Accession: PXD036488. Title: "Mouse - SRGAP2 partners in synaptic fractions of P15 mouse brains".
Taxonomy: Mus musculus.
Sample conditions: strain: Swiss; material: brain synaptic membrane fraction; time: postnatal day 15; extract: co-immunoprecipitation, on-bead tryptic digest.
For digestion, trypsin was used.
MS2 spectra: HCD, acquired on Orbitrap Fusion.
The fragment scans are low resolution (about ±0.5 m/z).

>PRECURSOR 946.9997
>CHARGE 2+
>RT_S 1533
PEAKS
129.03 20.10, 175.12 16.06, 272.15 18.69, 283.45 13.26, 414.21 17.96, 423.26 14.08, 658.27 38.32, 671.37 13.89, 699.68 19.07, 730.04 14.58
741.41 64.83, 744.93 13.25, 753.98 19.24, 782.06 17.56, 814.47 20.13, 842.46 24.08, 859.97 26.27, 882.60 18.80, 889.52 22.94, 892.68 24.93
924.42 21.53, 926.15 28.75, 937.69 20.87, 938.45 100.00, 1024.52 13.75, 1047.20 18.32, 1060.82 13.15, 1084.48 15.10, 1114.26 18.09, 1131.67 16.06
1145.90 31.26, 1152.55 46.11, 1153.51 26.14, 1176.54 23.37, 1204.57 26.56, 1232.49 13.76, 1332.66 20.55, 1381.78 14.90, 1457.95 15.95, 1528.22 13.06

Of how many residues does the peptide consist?
16 amino acid residues.

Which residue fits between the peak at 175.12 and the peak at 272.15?
The step is 97.03; proline (P) has residue mass 97.05 and matches it.

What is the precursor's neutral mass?
Subtract 1.00728 from the m/z and multiply the result by 2: 1891.985 Da.

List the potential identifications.
KVWFPHELDGQGARPR
Estimated confidence: confident

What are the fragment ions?
y1 = 175.12, y2 = 272.15, b3 = 414.21, b5 = 658.27, y7 = 741.41, b15 2+ = 859.97, b7 = 924.42, parent-H2O 2+ = 938.45, b9 = 1152.55, b9 isotope = 1153.51, y12 = 1332.66

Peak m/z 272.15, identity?
The peak at m/z 272.15 is the ion y2, which here means the last 2 residues (PR), charge 1+.